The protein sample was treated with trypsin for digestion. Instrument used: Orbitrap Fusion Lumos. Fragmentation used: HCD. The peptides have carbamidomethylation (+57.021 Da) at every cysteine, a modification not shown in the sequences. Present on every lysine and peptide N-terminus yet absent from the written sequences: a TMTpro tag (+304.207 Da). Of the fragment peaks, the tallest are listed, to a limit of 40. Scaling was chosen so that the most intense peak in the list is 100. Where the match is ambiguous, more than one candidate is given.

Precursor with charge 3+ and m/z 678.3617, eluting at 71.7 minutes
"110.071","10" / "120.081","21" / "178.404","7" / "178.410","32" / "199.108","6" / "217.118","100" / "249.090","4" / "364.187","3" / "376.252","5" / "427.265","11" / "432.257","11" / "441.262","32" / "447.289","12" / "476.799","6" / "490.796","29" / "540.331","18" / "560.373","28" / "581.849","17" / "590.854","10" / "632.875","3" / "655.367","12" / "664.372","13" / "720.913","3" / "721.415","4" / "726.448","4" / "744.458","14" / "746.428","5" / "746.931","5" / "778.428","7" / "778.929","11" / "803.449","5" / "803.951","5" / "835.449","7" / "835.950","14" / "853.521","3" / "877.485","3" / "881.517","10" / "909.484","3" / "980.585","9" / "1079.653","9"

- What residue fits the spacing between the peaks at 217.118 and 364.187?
  The residue mass of phenylalanine (F) is 147.068, which matches the gap of 147.069.

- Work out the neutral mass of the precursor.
  It is 2032.063 Da, since (m/z − 1.00728) × 3 gives that value.

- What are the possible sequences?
  AALPSHVVTM(+15.99)LDNFPT 0.99

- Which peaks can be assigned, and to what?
  217.118 (y2+), 364.187 (y3+), 376.252 (b1+), 447.289 (b2+), 560.373 (b3+), 744.458 (b5+), 881.517 (b6+), 441.262 (b6++), 980.585 (b7+), 490.796 (b7++), 1079.653 (b8+), 540.331 (b8++), 590.854 (b9++), 664.372 (b10++), 720.913 (b11++), 778.428 (b12++), 835.449 (b13++), 199.108 (y2-H2O+), 726.448 (b5-H2O+), 432.257 (b6-H2O++), 581.849 (b9-H2O++), 655.367 (b10-H2O++), 853.521 (a6+), 249.090 (TM(+15.99) internal), 110.071 (imm. H), 120.081 (imm. F), 721.415 (b11++ iso1), 778.929 (b12++ iso1), 835.950 (b13++ iso1)

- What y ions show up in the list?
  y2 and y3.

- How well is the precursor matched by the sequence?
  The m/z calculates to 678.3614, so the error is +0.4 ppm.

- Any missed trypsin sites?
  Missed cleavages: none.